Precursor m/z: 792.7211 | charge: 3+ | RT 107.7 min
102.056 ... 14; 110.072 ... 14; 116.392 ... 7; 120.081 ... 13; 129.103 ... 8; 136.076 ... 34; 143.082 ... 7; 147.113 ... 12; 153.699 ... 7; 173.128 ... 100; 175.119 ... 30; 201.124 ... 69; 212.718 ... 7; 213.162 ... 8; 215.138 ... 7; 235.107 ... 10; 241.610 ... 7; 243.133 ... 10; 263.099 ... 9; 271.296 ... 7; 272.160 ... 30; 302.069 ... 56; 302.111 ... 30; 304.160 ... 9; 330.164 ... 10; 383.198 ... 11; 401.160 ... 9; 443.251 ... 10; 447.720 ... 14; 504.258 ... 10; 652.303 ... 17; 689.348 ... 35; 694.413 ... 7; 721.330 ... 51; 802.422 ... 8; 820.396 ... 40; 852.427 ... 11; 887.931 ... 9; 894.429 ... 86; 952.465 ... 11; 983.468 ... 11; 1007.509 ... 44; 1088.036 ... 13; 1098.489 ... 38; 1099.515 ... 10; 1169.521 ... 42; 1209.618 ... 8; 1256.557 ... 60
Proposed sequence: HNITADIELISADYVNTAMER
Reliability: confident
Mods: none | Chemical formula: C101H162N28O36S | Calculated mass: 2375.1427 Da | Precursor mass error: -0.5 ppm | Matched intensity: 70% | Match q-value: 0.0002 | Precursor neutral mass: 2375.141 Da | Residues whose order the peaks leave open: H1-D6, N16-M19
Identified fragments: 173.128 (int IS-CO), 894.429 (b8), 201.124 (int IS), 1256.557 (y11), 721.330 (y6), 1007.509 (b9), 1169.521 (y10), 820.396 (y7), 1098.489 (y9), 136.076 (immonium Y), 175.119 (y1), 272.160 (int ISA), 652.303 (b6), 110.072 (immonium H), 447.720 (b8^2), 102.056 (immonium E), 983.468 (y8), 383.198 (b7^2), 443.251 (int ELIS), 504.258 (b9^2), 243.133 (int IE), 304.160 (y2), 215.138 (int IT)

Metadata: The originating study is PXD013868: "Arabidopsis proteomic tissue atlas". Derived from Arabidopsis thaliana. Experimental condition: strain: Columbia-0; genotype: wild type. Digestion enzyme: trypsin. Instrument: Q Exactive HF (fragmentation by HCD).